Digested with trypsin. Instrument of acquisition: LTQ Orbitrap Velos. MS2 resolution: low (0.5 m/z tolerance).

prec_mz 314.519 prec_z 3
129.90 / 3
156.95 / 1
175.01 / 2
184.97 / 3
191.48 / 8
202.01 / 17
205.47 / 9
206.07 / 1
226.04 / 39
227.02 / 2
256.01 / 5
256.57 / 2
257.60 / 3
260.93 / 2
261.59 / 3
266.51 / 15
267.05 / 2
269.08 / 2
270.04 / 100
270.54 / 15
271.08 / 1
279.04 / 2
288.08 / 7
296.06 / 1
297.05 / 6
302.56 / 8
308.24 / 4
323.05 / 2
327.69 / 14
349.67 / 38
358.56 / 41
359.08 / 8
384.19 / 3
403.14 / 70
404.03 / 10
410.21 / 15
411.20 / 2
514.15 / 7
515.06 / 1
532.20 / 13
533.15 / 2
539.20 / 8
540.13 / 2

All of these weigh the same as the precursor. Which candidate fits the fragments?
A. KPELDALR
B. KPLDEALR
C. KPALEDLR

The answer is C. Matched b and y ions per candidate: 7 for A, 8 for B and 16 for C.

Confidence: very high
Ion assignments: y1 175.01, y2 288.08, y3 403.14, y3(2+) 202.01, y4 532.20, y4(2+) 266.51, y6(2+) 358.56, b2 226.04, b3 297.05, b4 410.21, b4(2+) 205.47, b5 539.20, b5(2+) 270.04, b6(2+) 327.69, b7(2+) 384.19, y4-H2O 514.15, y6-H2O(2+) 349.67, y3 isotope 404.03, b4 isotope 411.20, y4-H2O isotope 515.06, y4 isotope 533.15, b5 isotope 540.13